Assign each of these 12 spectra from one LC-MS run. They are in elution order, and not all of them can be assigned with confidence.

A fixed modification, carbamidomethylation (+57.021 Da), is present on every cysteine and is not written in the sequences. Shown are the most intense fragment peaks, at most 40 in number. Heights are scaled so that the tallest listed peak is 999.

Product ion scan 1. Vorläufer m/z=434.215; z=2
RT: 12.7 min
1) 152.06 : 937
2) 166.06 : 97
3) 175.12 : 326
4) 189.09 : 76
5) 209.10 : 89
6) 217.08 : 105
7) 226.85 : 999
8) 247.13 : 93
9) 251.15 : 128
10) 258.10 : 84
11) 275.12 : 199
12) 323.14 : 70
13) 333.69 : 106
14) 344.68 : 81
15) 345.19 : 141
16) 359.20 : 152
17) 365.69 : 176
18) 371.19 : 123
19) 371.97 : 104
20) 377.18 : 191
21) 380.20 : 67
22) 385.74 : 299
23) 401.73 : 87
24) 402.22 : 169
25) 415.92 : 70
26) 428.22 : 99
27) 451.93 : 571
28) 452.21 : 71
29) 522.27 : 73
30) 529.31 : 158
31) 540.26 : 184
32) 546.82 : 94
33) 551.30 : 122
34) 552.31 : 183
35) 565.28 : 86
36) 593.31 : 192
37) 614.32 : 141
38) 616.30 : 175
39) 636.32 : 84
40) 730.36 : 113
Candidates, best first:
1) HHAFNNK (65%)
2) HHM(ox)ITGR (5%)
3) none of these (30%)
Different peptides fit this precursor.
Measured neutral mass: 866.415 Da
Assignments for the leading candidate: a2 (247.13), b2 (275.12), y6++ (365.69), y4 (522.27), y5 (593.31), y6 (730.36)

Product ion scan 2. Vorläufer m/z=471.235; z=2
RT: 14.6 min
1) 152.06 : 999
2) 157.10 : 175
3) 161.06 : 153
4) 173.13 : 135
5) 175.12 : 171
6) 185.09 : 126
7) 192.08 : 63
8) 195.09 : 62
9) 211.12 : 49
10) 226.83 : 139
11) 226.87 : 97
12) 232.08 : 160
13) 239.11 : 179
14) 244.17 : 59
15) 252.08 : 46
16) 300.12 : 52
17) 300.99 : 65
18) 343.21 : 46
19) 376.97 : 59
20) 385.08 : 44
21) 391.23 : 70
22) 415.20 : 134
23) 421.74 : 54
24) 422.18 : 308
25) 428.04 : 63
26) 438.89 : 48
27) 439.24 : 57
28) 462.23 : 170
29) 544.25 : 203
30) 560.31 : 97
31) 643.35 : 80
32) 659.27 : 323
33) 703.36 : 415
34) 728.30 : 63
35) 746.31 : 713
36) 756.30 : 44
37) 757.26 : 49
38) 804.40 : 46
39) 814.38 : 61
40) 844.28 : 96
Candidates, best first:
1) HTPMATQR (90%)
Formula: C38H64N14O12S
Matched intensity: 17%
Bonds covered: 3 of 7
Measured neutral mass: 940.455 Da
Assignments: y1 (175.12), a2 (211.12), b2 (239.11), precursor-H2O++ (462.23), y6 (703.36), y7 (804.40)

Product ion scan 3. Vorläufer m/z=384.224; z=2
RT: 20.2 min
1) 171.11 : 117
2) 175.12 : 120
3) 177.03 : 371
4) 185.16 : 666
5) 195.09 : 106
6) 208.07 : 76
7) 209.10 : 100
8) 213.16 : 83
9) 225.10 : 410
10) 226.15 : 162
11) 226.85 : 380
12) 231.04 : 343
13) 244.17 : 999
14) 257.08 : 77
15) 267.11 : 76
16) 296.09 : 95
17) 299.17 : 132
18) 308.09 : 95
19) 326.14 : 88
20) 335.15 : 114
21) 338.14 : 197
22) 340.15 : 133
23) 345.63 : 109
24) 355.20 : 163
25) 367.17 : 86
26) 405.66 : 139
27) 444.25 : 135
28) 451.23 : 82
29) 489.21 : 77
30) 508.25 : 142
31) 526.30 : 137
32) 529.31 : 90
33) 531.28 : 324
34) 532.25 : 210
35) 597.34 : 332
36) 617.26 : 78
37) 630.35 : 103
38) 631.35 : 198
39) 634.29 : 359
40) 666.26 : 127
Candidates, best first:
1) GLAHEIK (90%)
Formula: C34H58N10O10
Matched intensity: 11%
Bonds covered: 3 of 6
Measured neutral mass: 766.433 Da
Assignments: b2 (171.11), y5++ (299.17), b5 (508.25), y4 (526.30), y5 (597.34)

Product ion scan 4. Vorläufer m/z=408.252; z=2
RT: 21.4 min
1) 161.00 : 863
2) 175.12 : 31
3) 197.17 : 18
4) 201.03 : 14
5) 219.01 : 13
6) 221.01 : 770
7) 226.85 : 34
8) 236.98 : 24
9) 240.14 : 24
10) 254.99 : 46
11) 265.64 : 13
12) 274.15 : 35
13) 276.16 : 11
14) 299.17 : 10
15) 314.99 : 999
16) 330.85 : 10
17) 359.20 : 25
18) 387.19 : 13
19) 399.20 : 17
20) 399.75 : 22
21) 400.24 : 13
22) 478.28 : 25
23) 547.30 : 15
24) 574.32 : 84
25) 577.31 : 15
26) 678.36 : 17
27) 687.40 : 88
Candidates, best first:
1) KLGLQEK (90%)
Formula: C36H66N10O11
Matched intensity: 7%
Bonds covered: 3 of 6
Measured neutral mass: 814.489 Da
Assignments: y2 (276.16), y3-NH3 (387.19), precursor-NH3++ (399.75), y5 (574.32), y6 (687.40)

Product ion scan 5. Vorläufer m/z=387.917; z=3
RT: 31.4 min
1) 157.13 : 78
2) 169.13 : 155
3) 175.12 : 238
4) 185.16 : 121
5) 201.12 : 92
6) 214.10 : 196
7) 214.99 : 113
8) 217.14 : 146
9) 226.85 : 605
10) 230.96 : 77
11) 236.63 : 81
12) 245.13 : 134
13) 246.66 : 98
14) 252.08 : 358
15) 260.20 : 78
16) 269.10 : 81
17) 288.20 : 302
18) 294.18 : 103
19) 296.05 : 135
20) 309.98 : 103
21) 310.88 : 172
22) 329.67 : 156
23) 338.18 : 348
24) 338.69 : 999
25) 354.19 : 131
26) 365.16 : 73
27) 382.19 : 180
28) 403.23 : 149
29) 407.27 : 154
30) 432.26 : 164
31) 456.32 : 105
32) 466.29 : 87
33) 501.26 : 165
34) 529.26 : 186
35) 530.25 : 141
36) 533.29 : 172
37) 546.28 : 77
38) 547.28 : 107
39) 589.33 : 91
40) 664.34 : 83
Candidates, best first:
1) IVEVKHPLVK (60%)
2) none of these (40%)
Measured neutral mass: 1160.729 Da
Assignments: a2 (185.16), y4 (456.32), y8-H2O++ (466.29)

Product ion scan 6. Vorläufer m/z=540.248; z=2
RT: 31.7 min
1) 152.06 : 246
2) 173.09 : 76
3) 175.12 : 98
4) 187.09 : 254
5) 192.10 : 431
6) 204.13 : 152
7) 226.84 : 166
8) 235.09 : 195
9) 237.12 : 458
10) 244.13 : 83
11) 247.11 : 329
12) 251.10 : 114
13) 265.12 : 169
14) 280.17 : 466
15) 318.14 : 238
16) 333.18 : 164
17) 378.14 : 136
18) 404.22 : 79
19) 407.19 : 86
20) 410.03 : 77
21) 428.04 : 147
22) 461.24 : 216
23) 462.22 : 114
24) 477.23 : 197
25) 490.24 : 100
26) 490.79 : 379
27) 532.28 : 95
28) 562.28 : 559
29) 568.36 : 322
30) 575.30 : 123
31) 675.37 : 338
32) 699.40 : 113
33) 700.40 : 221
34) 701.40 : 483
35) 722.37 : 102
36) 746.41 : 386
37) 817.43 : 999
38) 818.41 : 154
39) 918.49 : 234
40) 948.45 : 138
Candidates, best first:
1) MMNQIEADK (90%)
Formula: C43H74N12O16S2
Matched intensity: 9%
Bonds covered: 4 of 8
Measured neutral mass: 1078.481 Da
Assignments: a2 (235.09), y2-H2O (244.13), y3 (333.18), y4 (462.22), y5 (575.30), y8 (948.45)

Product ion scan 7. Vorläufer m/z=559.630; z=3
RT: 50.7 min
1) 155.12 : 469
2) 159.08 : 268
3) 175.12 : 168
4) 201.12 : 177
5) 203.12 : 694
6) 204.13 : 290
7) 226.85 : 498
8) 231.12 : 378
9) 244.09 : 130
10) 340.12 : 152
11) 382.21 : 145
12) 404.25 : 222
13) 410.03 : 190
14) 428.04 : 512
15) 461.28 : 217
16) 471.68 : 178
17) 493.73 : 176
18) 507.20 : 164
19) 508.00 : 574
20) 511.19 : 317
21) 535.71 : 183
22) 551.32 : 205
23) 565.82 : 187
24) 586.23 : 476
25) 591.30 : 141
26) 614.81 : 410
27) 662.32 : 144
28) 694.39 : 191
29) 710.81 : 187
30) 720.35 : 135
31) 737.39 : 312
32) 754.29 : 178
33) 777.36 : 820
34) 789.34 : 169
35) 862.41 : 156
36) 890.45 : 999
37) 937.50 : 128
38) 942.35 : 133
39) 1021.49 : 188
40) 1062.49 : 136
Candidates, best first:
1) KHQFAQSLNYEIAK (60%)
2) none of these (40%)
Measured neutral mass: 1675.868 Da
Assignments: y2-NH3 (201.12), y6-NH3 (720.35), y6 (737.39), y8 (937.50)

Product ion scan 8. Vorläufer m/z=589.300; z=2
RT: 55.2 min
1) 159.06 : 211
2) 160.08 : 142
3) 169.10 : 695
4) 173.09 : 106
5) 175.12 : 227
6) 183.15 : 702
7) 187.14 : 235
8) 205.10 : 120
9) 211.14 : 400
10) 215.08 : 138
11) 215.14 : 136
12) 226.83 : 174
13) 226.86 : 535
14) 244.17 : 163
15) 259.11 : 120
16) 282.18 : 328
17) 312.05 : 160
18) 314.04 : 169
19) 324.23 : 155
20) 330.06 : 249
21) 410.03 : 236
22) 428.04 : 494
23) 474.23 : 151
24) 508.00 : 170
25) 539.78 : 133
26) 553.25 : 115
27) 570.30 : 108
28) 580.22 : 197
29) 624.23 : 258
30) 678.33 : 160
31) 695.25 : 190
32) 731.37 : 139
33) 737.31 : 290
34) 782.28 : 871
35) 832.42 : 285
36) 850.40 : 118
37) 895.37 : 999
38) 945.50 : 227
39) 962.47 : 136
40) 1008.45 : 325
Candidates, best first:
1) MTLTDEQALR (90%)
Formula: C48H84N14O18S
Matched intensity: 11%
Bonds covered: 4 of 9
Measured neutral mass: 1176.585 Da
Assignments: y1 (175.12), a2 (205.10), b2-H2O (215.08), y6 (731.37), y7 (832.42), y8 (945.50)

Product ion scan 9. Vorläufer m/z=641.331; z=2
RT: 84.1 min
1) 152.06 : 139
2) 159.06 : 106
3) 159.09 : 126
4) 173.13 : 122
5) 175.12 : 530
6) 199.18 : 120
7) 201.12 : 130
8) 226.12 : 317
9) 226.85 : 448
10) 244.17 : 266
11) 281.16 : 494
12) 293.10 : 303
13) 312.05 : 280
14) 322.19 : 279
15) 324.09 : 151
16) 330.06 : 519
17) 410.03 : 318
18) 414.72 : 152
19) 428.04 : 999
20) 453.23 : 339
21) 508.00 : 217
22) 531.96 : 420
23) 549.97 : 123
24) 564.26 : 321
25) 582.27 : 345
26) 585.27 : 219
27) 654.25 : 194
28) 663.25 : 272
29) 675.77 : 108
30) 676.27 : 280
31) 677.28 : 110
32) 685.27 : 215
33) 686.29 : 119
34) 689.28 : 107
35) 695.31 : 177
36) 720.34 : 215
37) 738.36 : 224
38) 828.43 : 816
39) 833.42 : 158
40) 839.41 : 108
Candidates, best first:
1) LSTFLCGLENK (90%)
Formula: C56H92N14O18S
Matched intensity: 6%
Bonds covered: 3 of 10
Measured neutral mass: 1280.647 Da
Assignments: a2 (173.13), b2 (201.12), y6 (720.34), y7 (833.42)

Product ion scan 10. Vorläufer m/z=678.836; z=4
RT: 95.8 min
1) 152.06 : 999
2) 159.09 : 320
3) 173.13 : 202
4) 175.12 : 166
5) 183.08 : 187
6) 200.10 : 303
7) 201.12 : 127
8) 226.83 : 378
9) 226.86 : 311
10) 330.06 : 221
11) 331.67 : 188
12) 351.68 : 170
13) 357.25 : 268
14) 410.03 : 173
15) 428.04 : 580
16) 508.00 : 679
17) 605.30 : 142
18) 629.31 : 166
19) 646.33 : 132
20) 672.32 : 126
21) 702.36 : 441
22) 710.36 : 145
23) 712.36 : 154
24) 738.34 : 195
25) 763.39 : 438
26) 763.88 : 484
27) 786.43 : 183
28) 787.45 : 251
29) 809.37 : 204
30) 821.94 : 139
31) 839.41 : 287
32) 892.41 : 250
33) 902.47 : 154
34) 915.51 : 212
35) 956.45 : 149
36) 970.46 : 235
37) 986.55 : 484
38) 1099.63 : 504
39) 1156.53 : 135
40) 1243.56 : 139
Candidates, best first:
1) AQAAHQMATCAMNNILAQMNGKPLK (90%)
Formula: C112H190N36O34S4
Matched intensity: 29%
Bonds covered: 10 of 24
Measured neutral mass: 2711.315 Da
Assignments: b2-NH3 (183.08), b2 (200.10), y3 (357.25), b7 (738.34), y14++ (786.43), y7 (787.45), b8 (809.37), y15++ (821.94), b9-H2O (892.41), y8 (915.51), y9 (986.55), y10 (1099.63)
Another precursor seems to contribute: ISWMEIYTGEK [z=2] - b2 (201.12), y7 (839.41), y8 (970.46), y9 (1156.53), y10 (1243.56)

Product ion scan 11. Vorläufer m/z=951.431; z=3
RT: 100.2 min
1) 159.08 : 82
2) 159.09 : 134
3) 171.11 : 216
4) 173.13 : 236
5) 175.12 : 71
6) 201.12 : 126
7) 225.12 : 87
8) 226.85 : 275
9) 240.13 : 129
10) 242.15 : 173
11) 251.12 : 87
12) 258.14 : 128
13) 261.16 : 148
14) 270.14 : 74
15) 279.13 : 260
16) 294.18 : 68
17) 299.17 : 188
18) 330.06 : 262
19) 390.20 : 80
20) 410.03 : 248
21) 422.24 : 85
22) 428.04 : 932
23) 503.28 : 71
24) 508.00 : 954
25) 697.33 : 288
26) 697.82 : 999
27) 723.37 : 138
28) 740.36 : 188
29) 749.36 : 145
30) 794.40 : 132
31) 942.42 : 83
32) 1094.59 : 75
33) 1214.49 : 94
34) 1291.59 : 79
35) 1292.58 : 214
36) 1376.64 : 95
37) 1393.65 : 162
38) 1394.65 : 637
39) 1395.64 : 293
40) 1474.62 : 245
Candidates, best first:
1) DASSIVLHSALSAEEQDEDDPYADFK (60%)
2) none of these (40%)
Measured neutral mass: 2851.271 Da
Assignments: a2 (159.08), y2 (294.18), y6 (740.36), b11 (1094.59), y10 (1214.49)

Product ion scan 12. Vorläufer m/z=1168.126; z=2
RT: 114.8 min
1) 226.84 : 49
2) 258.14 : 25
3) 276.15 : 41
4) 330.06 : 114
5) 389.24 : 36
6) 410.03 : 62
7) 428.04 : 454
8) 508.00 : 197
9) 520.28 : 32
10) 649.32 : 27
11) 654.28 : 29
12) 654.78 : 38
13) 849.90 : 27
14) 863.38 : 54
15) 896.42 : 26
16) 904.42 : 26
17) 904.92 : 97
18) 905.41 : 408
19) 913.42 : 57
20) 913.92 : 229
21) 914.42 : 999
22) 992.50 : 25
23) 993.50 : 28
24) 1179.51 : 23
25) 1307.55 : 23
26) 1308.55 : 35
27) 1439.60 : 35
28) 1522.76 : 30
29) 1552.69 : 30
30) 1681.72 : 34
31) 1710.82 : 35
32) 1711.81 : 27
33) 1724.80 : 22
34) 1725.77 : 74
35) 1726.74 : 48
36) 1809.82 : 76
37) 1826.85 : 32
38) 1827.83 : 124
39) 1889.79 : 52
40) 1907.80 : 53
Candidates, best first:
1) ATLLLLGMGLDEFSMSAISIPR (60%)
2) none of these (40%)
Measured neutral mass: 2334.237 Da
Assignments: y14 (1522.76), y16 (1710.82)

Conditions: Taxon: Escherichia coli. Conditions of this sample: material: cells. The peptides come from proteins digested with trypsin. MS/MS fragmentation: HCD.